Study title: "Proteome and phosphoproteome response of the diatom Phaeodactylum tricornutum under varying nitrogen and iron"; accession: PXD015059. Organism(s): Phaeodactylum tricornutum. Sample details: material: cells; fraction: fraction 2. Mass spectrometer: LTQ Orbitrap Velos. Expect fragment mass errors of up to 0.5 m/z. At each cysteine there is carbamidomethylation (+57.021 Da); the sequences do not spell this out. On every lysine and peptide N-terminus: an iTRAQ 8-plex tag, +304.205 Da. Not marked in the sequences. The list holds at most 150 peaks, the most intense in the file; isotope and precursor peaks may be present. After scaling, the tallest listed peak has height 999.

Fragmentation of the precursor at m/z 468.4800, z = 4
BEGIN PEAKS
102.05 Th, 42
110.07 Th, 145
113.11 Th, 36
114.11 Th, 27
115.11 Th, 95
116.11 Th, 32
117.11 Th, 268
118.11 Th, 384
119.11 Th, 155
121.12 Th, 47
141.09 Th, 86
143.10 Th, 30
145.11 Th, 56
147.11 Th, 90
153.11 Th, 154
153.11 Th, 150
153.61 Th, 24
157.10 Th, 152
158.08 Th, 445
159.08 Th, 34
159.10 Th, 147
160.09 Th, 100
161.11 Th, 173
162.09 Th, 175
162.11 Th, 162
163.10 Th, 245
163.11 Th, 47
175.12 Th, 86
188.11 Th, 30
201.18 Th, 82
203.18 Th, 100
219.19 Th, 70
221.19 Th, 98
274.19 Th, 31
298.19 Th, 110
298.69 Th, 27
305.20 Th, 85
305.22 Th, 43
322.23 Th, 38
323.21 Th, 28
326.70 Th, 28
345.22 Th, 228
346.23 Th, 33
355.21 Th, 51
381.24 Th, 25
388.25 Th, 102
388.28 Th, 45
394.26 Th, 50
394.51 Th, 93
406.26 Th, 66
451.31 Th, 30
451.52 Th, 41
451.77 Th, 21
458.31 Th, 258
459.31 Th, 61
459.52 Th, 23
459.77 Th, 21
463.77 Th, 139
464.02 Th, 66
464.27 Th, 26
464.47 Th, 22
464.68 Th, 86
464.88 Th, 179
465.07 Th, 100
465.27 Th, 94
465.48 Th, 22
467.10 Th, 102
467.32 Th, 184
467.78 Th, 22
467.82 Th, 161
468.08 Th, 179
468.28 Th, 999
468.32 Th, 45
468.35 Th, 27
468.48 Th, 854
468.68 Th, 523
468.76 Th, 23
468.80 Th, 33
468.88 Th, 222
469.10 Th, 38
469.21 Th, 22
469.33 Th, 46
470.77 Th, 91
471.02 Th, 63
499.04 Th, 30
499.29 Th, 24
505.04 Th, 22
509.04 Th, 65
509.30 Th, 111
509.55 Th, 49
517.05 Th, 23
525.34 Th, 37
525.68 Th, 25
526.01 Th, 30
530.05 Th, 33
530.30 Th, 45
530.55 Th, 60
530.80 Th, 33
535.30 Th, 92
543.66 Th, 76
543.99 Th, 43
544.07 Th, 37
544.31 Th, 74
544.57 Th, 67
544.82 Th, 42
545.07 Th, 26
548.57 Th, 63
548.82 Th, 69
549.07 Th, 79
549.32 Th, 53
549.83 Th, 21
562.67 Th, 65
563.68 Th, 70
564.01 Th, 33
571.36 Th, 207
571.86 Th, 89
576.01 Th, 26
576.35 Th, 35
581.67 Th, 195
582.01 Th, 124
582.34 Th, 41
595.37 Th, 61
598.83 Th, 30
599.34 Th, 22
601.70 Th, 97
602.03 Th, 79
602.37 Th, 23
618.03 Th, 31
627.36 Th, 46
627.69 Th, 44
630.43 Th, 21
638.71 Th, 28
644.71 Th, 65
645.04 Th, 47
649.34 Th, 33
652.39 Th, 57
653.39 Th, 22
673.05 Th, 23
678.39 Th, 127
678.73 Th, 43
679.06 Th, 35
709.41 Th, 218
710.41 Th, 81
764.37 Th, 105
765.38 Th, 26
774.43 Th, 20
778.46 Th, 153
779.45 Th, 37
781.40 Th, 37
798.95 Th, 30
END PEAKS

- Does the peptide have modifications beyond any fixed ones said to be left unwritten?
  Yes. Reportable: phosphorylation on S3 and oxidation on M8.

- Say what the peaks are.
  175.12,y1 +R
322.23,y2 +M[+15.9949]
709.41,y5 +QQM
355.21,y5++
571.36,y6++ +K
581.67,b4++
157.10,y1-H2O
406.26,a1
535.30,a2
710.41,y5 iso1

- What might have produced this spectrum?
  EES[+79.9663]KQQMM[+15.9949]R
Conf.: probable, 90%
Alternatives: EES[+79.9663]KQQM[+15.9949]MR (outside chance, 5%)

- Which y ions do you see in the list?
  y1, y2, y5 and y6.

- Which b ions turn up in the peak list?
  b4.

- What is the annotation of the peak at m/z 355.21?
  The ion observed at m/z 355.21 is y5++. It represents the last 5 residues (QQMMR), charge 2+.